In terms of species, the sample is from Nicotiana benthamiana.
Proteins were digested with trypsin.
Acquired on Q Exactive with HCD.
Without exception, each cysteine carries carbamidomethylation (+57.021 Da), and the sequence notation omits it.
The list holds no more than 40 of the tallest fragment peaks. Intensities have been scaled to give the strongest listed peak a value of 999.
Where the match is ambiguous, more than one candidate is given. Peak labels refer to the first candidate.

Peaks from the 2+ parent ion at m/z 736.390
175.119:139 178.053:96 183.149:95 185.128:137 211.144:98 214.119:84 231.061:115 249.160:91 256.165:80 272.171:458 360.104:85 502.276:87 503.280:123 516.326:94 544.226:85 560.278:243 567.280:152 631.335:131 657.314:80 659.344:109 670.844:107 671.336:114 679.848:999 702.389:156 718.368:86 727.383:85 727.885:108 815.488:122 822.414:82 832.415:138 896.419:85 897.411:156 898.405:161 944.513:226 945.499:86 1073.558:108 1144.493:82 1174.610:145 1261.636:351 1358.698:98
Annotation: {"183.149": "a2", "185.128": "int(IA)", "211.144": "b2", "214.119": "int(VN)", "516.326": "y4", "544.226": "int(PSTEE)", "631.335": "y11++", "657.314": "b6", "670.844": "y12-H2O++", "671.336": "y12-NH3++", "679.848": "y12++", "702.389": "y6", "727.383": "parent-H2O++", "727.885": "parent-NH3++", "815.488": "y7", "944.513": "y8", "1073.558": "y9", "1174.610": "y10", "1261.636": "y11", "1358.698": "y12"}
Best candidate: IPSTEEIADRVNK, probability 0.99
Mods: none; Elemental formula: C62H106N18O23; Calculated monoisotopic mass: 1470.7678 Da; Matched intensity: 56%; Bond coverage: 8 of 12